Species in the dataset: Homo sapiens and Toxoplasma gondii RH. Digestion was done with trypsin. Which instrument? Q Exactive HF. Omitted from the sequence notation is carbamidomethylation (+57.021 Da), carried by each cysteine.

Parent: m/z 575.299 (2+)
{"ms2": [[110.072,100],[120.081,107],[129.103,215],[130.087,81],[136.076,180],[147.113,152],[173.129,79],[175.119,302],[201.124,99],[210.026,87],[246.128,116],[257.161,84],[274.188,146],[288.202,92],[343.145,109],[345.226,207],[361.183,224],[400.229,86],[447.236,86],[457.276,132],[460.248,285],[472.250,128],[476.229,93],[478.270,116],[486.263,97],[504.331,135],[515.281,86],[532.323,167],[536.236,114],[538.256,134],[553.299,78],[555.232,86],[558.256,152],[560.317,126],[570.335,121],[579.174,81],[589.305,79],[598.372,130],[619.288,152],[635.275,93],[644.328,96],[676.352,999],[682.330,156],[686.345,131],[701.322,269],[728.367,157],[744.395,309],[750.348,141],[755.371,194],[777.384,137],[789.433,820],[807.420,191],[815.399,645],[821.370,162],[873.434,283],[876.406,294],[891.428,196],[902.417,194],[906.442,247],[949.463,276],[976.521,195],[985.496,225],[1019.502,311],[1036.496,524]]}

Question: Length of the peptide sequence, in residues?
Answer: Residues: 10.

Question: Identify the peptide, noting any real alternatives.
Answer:
1. LSCIVTDVDK: 0.99

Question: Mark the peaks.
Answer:
| m/z | ion |
|---|---|
| 129.103 | y1-H2O |
| 130.087 | y1-NH3 |
| 147.113 | y1 |
| 173.129 | a2 |
| 201.124 | b2 |
| 343.145 | b3-H2O |
| 476.229 | y4 |
| 676.352 | y6 |
| 789.433 | y7 |
| 949.463 | y8 |
| 1036.496 | y9 |

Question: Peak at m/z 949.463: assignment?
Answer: m/z 949.463 is y8: the last 8 residues (CIVTDVDK), charge 1+.

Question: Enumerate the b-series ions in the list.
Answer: b2.